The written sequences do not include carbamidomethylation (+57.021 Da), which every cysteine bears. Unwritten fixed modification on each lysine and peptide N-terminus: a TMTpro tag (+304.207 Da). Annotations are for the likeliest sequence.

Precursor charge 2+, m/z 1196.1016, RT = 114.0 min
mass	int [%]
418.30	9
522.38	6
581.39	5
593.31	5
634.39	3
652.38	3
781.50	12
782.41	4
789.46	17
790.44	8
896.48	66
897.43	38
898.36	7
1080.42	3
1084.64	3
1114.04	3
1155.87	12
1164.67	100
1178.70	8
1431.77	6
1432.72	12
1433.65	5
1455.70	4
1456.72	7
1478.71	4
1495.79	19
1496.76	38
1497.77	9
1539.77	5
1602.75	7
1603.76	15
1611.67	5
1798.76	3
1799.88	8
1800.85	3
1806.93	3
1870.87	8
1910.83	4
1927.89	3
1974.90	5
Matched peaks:
522.38,y5
593.31,y6 +A
789.46,y8 +PV
1495.79,y14
418.30,b1 +I
581.39,b2 +Y
652.38,b3 +A
781.50,b4 +E
896.48,b5 +D
1080.42,b7 +PS
1455.70,b10 +NNF
1602.75,b11 +M(ox)
1798.76,b13 +PV
1478.71,y14-NH3
634.39,b3-H2O
782.41,b4 iso1
790.44,y8 iso1
897.43,b5 iso1
Ranked matches:
  IYAEDPSNNFM(ox)PVAGPLVH 0.99
PTMs: oxidation on M11
Chemical formula: C102[13C]7H164N24[15N]2O32S
Mass error: -0.6 ppm
Explained intensity: 45%
Cleavages seen: 10 of 18
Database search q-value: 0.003
Protein's organism: Homo sapiens
Precursor neutral mass: 2390.189 Da
Peptide ends: one end was not made by the enzyme
Residues whose order the peaks leave open: P6-S7, N8-F10, P12-V13, G15-H19

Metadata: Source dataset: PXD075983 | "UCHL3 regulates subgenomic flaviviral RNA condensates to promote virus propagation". This sample is of Homo sapiens origin. Conditions of this sample: strain: HEK293; material: streptavidin pulldown of cell lysate; extract: biotinylated proteins (BASU proximity labelling, streptavidin enrichment); mixed conditions: ZIKV sfRNA-BoxB or control RNA motif, Zika virus or mock infection. Protease for the digest: trypsin. Measured on Q Exactive HF (CID). The fragment scans are low resolution (about ±0.5 m/z).